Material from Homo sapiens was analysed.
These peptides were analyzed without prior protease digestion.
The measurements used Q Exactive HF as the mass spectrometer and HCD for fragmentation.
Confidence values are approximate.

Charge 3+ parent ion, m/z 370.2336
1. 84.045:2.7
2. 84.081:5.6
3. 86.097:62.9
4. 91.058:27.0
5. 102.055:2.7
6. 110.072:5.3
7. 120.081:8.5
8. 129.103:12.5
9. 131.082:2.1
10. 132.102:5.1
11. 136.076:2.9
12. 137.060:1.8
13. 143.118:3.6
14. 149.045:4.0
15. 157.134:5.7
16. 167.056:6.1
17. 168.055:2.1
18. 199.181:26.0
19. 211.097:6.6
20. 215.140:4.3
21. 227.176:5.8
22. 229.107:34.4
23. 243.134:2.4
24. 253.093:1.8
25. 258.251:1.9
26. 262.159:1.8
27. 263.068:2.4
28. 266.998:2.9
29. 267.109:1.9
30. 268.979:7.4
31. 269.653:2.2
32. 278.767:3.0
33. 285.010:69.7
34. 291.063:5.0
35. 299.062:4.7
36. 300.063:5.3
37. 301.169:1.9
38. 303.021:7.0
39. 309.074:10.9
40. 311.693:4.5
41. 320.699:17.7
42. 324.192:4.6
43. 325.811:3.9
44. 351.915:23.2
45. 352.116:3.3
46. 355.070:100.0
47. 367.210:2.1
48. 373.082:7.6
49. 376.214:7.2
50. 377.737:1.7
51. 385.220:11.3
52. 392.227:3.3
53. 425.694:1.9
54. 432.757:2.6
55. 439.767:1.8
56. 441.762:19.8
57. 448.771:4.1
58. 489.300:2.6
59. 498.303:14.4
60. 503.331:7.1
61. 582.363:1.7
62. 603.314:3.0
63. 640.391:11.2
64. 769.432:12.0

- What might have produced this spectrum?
  * LLIEHTRKV (99%)

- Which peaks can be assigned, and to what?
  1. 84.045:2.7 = imm(E-H2O)
2. 84.081:5.6 = imm(K-NH3)
3. 86.097:62.9 = imm(L/I)
4. 91.058:27.0 = unassigned
5. 102.055:2.7 = imm(E)
6. 110.072:5.3 = imm(H)
7. 120.081:8.5 = unassigned
8. 129.103:12.5 = unassigned
9. 131.082:2.1 = unassigned
10. 132.102:5.1 = unassigned
11. 136.076:2.9 = unassigned
12. 137.060:1.8 = unassigned
13. 143.118:3.6 = unassigned
14. 149.045:4.0 = unassigned
15. 157.134:5.7 = unassigned
16. 167.056:6.1 = unassigned
17. 168.055:2.1 = unassigned
18. 199.181:26.0 = a2
19. 211.097:6.6 = unassigned
20. 215.140:4.3 = unassigned
21. 227.176:5.8 = b2
22. 229.107:34.4 = unassigned
23. 243.134:2.4 = unassigned
24. 253.093:1.8 = unassigned
25. 258.251:1.9 = unassigned
26. 262.159:1.8 = unassigned
27. 263.068:2.4 = unassigned
28. 266.998:2.9 = unassigned
29. 267.109:1.9 = unassigned
30. 268.979:7.4 = unassigned
31. 269.653:2.2 = unassigned
32. 278.767:3.0 = unassigned
33. 285.010:69.7 = unassigned
34. 291.063:5.0 = unassigned
35. 299.062:4.7 = unassigned
36. 300.063:5.3 = unassigned
37. 301.169:1.9 = unassigned
38. 303.021:7.0 = unassigned
39. 309.074:10.9 = unassigned
40. 311.693:4.5 = y5-H2O^2
41. 320.699:17.7 = y5^2
42. 324.192:4.6 = unassigned
43. 325.811:3.9 = unassigned
44. 351.915:23.2 = unassigned
45. 352.116:3.3 = unassigned
46. 355.070:100.0 = unassigned
47. 367.210:2.1 = unassigned
48. 373.082:7.6 = unassigned
49. 376.214:7.2 = y6-H2O^2
50. 377.737:1.7 = unassigned
51. 385.220:11.3 = y6^2
52. 392.227:3.3 = unassigned
53. 425.694:1.9 = unassigned
54. 432.757:2.6 = y7-H2O^2
55. 439.767:1.8 = unassigned
56. 441.762:19.8 = y7^2
57. 448.771:4.1 = unassigned
58. 489.300:2.6 = y8-H2O^2
59. 498.303:14.4 = y8^2
60. 503.331:7.1 = y4
61. 582.363:1.7 = unassigned
62. 603.314:3.0 = unassigned
63. 640.391:11.2 = y5
64. 769.432:12.0 = y6

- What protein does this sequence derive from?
  Zinc finger protein 462 (ZNF462, Q96JM2), residues 122 to 130.